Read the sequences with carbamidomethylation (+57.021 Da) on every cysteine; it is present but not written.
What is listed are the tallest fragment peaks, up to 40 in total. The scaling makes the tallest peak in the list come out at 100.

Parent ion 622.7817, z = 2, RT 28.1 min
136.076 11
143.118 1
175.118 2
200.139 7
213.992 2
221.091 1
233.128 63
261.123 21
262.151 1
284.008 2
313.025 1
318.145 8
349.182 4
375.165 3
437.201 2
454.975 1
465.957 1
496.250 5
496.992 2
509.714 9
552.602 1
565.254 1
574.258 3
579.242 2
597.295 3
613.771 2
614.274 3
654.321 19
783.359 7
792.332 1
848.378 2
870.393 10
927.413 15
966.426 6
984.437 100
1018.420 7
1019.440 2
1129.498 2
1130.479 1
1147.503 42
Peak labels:
m/z 136.076: Imm-Y
m/z 175.118: y1
m/z 221.091: internal YG
m/z 233.128: a2
m/z 261.123: b2
m/z 262.151: y2
m/z 318.145: b3
m/z 349.182: y3
m/z 375.165: b4
m/z 496.250: y4
m/z 565.254: y11-H2O 2+
m/z 574.258: y11 2+
m/z 597.295: y5
m/z 613.771: parent-H2O 2+
m/z 614.274: parent-NH3 2+
m/z 654.321: y6
m/z 783.359: y7
m/z 870.393: y8
m/z 927.413: y9
m/z 966.426: y10-H2O
m/z 984.437: y10
m/z 1129.498: y11-H2O
m/z 1130.479: y11-NH3
m/z 1147.503: y11
Match: PYGGSEGTFSSR [very strong]
Mods: none | Chemical formula: C53H77N15O20 | Monoisotopic mass: 1243.5469 Da | Mass error: +1.5 ppm | Species: Homo sapiens | Order not fixed by the main ion series: none

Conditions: Species sampled: Homo sapiens. Fragmentation mode: HCD.